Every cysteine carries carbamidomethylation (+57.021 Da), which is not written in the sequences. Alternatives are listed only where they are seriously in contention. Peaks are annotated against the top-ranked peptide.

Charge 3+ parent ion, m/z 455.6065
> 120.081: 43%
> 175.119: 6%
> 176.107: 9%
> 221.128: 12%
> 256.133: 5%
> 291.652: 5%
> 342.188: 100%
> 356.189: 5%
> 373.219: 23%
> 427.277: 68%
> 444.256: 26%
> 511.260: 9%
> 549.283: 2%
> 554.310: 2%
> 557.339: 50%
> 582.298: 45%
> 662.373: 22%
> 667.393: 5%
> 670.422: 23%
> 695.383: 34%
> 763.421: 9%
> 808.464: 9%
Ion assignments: 175.119 = y1+ | 373.219 = y3+ | 444.256 = y4+ | 557.339 = y5+ | 670.422 = y6+ | 511.260 = b4+ | 256.133 = b4++ | 582.298 = b5+ | 291.652 = b5++ | 695.383 = b6+ | 808.464 = b7+ | 356.189 = y3-NH3+
What it could be: {"REPQALILAPTR": "99%"}
Mods: none | Molecular formula: C60H105N19O17 | Calculated monoisotopic mass: 1363.7936 Da | Intensity explained: 47% | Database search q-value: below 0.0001 | Protein: ATP-dependent RNA helicase DeaD (deaD, Q88LR1) | Precursor neutral mass: 1363.798 Da | Order taken from the database: R1-Q4, P10-T11

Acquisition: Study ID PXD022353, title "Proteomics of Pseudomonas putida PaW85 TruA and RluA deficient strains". The biological material was derived from Pseudomonas putida KT2440. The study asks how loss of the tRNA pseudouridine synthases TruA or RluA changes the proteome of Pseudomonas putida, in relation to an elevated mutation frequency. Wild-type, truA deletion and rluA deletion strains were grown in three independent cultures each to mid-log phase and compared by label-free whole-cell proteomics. Recorded for this sample: strain: PaW85 (KT2440 isogenic); material: whole cells; genotype: truA deletion; medium: M9 glucose + casamino acids; time: mid-log phase. Digested with trypsin. For these measurements the instrument was LTQ Orbitrap XL.